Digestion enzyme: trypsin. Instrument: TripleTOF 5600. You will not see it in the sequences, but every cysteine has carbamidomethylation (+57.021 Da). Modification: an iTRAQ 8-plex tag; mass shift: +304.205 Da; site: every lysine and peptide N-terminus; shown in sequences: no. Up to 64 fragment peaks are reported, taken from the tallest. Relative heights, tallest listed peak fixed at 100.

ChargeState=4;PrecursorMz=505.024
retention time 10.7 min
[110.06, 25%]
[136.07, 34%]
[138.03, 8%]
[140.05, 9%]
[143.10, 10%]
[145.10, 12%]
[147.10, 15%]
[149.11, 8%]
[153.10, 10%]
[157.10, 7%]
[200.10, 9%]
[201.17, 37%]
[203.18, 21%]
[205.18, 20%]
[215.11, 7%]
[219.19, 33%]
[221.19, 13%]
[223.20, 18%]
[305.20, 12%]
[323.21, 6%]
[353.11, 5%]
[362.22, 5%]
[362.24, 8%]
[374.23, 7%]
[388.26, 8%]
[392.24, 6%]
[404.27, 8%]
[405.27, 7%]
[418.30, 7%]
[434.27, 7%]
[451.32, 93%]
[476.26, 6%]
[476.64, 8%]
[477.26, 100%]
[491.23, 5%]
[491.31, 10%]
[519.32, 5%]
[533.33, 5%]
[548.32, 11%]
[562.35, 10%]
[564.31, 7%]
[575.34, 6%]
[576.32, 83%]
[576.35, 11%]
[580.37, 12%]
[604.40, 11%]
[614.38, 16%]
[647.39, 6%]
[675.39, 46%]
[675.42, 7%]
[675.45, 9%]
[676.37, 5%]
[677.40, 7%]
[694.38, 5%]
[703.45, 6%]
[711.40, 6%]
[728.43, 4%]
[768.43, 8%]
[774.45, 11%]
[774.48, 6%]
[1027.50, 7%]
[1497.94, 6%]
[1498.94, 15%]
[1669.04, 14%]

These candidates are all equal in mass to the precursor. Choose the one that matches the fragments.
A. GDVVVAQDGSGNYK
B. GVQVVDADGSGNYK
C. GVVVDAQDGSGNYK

Answer: A (GDVVVAQDGSGNYK).

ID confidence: 0.99
Marked peaks:
m/z 477.26: b2
m/z 451.32: y1
m/z 576.32: b3
m/z 675.39: b4
m/z 614.38: y2
m/z 774.45: b5
m/z 548.32: a3
m/z 362.24: b1
m/z 768.43: y4-NH3
m/z 1027.50: y7-NH3
m/z 711.40: y3-NH3
m/z 728.43: y3